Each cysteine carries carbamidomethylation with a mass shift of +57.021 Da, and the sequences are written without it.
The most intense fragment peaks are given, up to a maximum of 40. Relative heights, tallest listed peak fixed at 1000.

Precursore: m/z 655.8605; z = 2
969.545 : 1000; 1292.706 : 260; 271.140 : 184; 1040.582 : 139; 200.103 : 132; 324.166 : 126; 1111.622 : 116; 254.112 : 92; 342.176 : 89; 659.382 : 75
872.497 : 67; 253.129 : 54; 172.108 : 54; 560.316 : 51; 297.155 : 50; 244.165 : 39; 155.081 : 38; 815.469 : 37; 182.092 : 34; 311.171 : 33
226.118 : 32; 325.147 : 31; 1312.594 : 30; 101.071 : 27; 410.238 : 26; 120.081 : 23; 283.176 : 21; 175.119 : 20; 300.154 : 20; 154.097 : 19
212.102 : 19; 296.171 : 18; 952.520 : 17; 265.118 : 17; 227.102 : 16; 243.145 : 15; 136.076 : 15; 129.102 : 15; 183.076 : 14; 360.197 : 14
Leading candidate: QAAAPGGVVSLQGR - 0.99
Calculated monoisotopic mass: 1309.7102 Da
Error: -2.9 ppm
Intensity explained: 84%
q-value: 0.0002
Neutral mass: 1309.706 Da
Residues whose order the peaks leave open: Q1-A2, G7-V8, S10-L11, Q12-G13
Assignments:
101.071 → a1
155.081 → internal-PG
172.108 → a2
175.119 → y1
182.092 → b2-H2O
183.076 → b2-NH3
200.103 → b2
212.102 → internal-PGG
226.118 → internal-APG
243.145 → a3
253.129 → b3-H2O
254.112 → b3-NH3
271.140 → b3
297.155 → internal-AAPG
311.171 → internal-AAAP
324.166 → b4-H2O
325.147 → b4-NH3
342.176 → b4
360.197 → y3
410.238 → internal-PGGVV
560.316 → y5
659.382 → y6
815.469 → y8
872.497 → y9
952.520 → y10-NH3
969.545 → y10
1040.582 → y11
1111.622 → y12

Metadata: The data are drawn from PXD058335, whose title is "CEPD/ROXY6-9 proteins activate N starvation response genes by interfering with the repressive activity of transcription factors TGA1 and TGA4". The sample was taken from Arabidopsis thaliana. Sample details: strain: Col-0; material: root; treatment: biotin 150 µM, 1 h; extract: streptavidin pull-down of biotinylated proteins. The protein sample was treated with trypsin for digestion. The peptides were measured on Q Exactive HF. Fragments with a clear isotope pattern were recalculated as singly charged ions.